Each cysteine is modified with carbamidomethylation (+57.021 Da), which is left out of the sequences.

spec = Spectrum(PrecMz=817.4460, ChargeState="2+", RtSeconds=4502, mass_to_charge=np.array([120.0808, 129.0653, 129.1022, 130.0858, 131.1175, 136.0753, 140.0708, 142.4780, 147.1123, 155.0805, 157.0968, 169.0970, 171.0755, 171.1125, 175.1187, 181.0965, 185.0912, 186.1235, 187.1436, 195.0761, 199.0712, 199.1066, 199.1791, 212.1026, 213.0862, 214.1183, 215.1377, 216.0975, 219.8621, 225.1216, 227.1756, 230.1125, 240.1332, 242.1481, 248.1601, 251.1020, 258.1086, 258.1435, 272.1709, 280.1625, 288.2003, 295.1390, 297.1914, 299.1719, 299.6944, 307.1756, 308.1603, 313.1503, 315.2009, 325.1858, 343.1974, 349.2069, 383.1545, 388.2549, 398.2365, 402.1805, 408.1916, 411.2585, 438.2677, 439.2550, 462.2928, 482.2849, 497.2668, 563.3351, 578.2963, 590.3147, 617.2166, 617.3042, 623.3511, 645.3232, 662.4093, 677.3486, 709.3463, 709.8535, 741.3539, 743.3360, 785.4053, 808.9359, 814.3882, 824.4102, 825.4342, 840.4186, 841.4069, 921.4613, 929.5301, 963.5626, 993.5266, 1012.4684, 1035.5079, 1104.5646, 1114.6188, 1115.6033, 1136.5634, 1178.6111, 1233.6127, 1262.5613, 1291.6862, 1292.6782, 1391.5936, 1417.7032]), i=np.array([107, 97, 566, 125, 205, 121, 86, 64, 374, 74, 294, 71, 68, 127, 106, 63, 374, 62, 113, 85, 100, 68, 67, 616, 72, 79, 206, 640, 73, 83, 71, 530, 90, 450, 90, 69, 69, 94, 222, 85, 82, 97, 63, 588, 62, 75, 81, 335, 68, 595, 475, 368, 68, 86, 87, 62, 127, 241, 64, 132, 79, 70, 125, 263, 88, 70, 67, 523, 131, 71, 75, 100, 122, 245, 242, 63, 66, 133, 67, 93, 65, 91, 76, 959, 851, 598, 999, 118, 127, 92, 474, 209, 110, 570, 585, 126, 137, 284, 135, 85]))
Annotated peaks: 129.1022 (y1-H2O) | 130.0858 (y1-NH3) | 147.1123 (y1) | 212.1026 (b2-H2O) | 213.0862 (b2-NH3) | 230.1125 (b2) | 248.1601 (y2) | 299.1719 (int(IGQ)) | 315.2009 (a3) | 325.1858 (b3-H2O) | 343.1974 (b3) | 349.2069 (y3) | 438.2677 (b4-H2O) | 439.2550 (b4-NH3) | 462.2928 (y4) | 497.2668 (y9++) | 563.3351 (y5) | 623.3511 (b6-H2O) | 645.3232 (int(PM[Oxidation]SVTI)) | 662.4093 (y6) | 808.9359 (prec-NH3++) | 929.5301 (y9-CH4SO) | 993.5266 (y9) | 1104.5646 (y10-NH3) | 1178.6111 (y11) | 1291.6862 (y12)
Best candidate: QTIIGQPM[Oxidation]SVTITTK
Confidence: very strong, 99%
Mods: oxidation on M8
Theoretical neutral mass: 1632.8757 Da
Precursor error: +1.1 ppm
Matched intensity: 41%
Cleavages seen: 10 of 14
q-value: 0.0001
Neutral mass: 1632.877 Da
Residues whose order the peaks leave open: Q1-T2, G5-Q6, P7-S9
Another precursor seems to contribute: TNPSPTNPFSSDLQK, 2+, precursor 816.90. Ions: 216.0975 (b2) | 313.1503 (b3) | 388.2549 (y3) | 590.3147 (y5) | 677.3486 (y6) | 824.4102 (y7) | 921.4613 (y8) | 1035.5079 (y9) | 1136.5634 (y10) | 1233.6127 (y11)

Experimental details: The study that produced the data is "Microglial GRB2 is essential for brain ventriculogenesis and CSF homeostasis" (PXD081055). Source species: Mus musculus. Conditions of this sample: material: whole brain; genotype: wild type (Grb2 fl/fl control). The digest was prepared with trypsin. Peptides were fragmented with HCD and the spectra were recorded on Q Exactive Plus.